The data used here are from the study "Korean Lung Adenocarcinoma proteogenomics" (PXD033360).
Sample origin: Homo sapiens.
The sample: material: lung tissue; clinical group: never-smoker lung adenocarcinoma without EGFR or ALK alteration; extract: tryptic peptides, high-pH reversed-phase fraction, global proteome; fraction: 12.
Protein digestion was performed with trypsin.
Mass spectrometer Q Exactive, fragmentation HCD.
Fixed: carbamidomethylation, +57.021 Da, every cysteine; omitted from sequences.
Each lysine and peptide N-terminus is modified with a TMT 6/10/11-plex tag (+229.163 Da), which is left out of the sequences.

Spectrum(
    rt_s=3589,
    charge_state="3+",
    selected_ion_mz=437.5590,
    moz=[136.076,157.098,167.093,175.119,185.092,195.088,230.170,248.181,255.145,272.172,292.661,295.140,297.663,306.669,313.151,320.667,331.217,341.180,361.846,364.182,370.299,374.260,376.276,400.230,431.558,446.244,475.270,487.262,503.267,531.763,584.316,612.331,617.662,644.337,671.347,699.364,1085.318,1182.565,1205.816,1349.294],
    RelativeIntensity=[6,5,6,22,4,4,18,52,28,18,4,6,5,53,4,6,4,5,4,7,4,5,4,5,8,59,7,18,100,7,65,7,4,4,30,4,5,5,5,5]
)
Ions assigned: 157.10 (internal SP-CO), 167.09 (internal GH-CO), 175.12 (y1), 185.09 (internal SP), 195.09 (internal GH), 230.17 (intact tag), 255.15 (y2-NH3), 272.17 (y2), 292.66 (y5^2), 295.14 (internal PSQ-H2O), 313.15 (internal PSQ), 320.67 (b4^2), 331.22 (b1), 364.18 (b5^2), 400.23 (y3), 431.56 (precursor-H2O^3), 446.24 (b2), 475.27 (a3), 487.26 (y4), 503.27 (b3), 584.32 (y5), 671.35 (y6)
Best hit: TN(+0.98)GHSPSQPR (almost certain)
Molecular formula: C51[13C]4H88N17[15N]O19
Precursor mass error: -2.0 ppm
Backbone bonds with an ion: 9 of 9
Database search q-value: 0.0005
Order not shown by the fragments: none